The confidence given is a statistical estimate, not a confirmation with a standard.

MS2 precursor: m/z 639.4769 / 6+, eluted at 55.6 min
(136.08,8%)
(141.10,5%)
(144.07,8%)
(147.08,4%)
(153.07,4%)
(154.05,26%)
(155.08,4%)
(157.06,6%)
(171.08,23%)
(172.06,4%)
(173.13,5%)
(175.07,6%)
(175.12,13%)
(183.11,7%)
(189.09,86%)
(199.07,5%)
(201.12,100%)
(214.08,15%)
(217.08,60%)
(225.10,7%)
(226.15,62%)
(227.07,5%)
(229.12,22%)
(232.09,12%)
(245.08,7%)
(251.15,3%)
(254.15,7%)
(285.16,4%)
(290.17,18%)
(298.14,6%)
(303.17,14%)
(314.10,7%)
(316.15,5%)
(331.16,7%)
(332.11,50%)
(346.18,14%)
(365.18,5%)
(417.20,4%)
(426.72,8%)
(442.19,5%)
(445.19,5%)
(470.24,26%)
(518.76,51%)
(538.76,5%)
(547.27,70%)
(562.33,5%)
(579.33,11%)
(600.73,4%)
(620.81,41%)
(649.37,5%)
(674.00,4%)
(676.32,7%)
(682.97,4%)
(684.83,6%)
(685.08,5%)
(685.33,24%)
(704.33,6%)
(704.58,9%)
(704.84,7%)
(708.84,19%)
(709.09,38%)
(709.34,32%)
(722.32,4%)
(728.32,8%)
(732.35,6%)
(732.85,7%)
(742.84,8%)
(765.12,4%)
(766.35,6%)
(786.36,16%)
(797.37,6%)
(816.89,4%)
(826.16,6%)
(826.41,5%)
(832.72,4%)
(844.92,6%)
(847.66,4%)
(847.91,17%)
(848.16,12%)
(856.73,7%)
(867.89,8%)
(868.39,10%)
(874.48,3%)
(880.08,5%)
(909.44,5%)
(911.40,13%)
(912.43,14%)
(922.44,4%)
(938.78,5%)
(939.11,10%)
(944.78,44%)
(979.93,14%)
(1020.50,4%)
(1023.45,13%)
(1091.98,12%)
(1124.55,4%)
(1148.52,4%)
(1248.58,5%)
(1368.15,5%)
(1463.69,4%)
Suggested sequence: SEDLSSGVPKPPAASILHSHSYSDEFGPSGTDFTRR
Match probability: 99%
PTMs: none | Theoretical neutral mass: 3830.8136 Da | Matched intensity: 73% | Cleavages seen: 23 of 35 | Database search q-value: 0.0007 | Precursor neutral mass: 3830.818 Da | Stretches of unproven order: S1-E2, S5-K10, S15-I16, G30-D32, F33-R35
Labelled peaks:
y1 175.12
y4 579.33
y4^2 290.17
y7^2 426.72
y8^2 470.24
y9^2 518.76
y9^3 346.18
y10^2 547.27
y10^3 365.18
y11^2 620.81
y12^2 685.33
y13^2 742.84
y14^2 786.36
y15^2 867.89
y16^2 911.40
y17^2 979.93
y18^2 1023.45
y19^2 1091.98
y19^3 728.32
y20^2 1148.52
y22^2 1248.58
y22^3 832.72
y24^3 880.08
y25^2 1368.15
y25^3 912.43
y26^3 944.78
b2 217.08
b3 332.11
b4 445.19
y8-NH3 922.44
y10-NH3^2 538.76
y12-H2O^2 676.32
b2-H2O 199.07
b3-H2O 314.10
a2 189.09
a4 417.20
internal SS-CO 147.08
internal GP 155.08
internal SS-H2O 157.06
internal LS-CO 173.13
internal SS 175.07
internal LS-H2O 183.11
internal LS 201.12
internal SSG-H2O 214.08
internal HS 225.10
internal PK 226.15
internal ED-H2O 227.07
internal DL 229.12
internal SSG 232.09
internal ED 245.08
internal LH 251.15
internal GVP 254.15
internal DLS-H2O 298.14
internal DLS 316.15
internal SSGV 331.16
internal PKPPAA 562.33
immonium Y 136.08
y15^2 13C 868.39

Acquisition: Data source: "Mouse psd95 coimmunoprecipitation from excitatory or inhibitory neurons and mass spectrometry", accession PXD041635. This one is from Mus musculus. Recorded for this sample: genotype: PSD95-GFP knock-in, Cre in vGAT inhibitory neurons; neuron type: inhibitory; extract: GFP nanobody pull-down of PSD95 complexes. The proteins underwent trypsin digestion. Acquired on LTQ with HCD.